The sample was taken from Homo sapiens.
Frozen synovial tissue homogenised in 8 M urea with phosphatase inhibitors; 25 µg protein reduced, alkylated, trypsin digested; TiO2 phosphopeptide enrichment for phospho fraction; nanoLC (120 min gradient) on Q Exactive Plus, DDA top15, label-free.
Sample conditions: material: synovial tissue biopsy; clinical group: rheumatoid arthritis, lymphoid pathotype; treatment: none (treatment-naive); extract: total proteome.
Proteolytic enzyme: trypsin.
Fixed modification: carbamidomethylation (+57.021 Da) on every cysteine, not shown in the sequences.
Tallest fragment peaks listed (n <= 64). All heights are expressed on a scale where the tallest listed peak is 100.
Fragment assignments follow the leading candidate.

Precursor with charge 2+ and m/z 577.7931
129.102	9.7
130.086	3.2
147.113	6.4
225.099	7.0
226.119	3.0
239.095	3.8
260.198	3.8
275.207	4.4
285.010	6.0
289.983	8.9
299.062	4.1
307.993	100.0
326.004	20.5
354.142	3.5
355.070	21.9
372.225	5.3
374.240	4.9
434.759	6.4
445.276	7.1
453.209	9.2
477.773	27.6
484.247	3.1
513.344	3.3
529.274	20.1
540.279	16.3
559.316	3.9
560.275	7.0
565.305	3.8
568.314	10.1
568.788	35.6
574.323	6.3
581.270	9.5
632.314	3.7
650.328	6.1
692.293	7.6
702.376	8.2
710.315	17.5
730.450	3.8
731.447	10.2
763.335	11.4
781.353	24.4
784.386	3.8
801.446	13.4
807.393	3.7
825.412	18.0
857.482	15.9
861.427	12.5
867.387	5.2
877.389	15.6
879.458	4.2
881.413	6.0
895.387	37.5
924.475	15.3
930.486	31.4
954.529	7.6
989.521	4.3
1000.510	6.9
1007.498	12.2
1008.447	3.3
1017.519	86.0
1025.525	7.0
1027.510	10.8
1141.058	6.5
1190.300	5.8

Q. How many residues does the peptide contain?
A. The peptide has 10 residues.

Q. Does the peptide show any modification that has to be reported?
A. Yes. On the peptide: deamidation on Q6.

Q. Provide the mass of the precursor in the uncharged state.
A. Take the m/z, subtract 1.00728, multiply what remains by 2, and you get 1153.572 Da.

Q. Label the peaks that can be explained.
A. 147.11 = y1+ | 260.20 = y2+ | 374.24 = y3+ | 445.28 = y4+ | 574.32 = y5+ | 702.38 = y6+ | 801.45 = y7+ | 930.49 = y8+ | 1017.52 = y9+ | 225.10 = b2+ | 354.14 = b3+ | 453.21 = b4+ | 581.27 = b5+ | 710.32 = b6+ | 781.35 = b7+ | 895.39 = b8+ | 129.10 = y1-H2O+ | 130.09 = y1-NH3+ | 1000.51 = y9-NH3+ | 692.29 = b6-H2O+ | 763.34 = b7-H2O+ | 877.39 = b8-H2O+ | 568.79 = precursor-H2O++

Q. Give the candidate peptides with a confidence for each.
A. HSEVQQ[Deamidated]ANLK
Estimated probability: 0.98

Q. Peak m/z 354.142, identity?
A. The ion observed at m/z 354.142 is b3+. It represents the first 3 residues (HSE), charge 1+.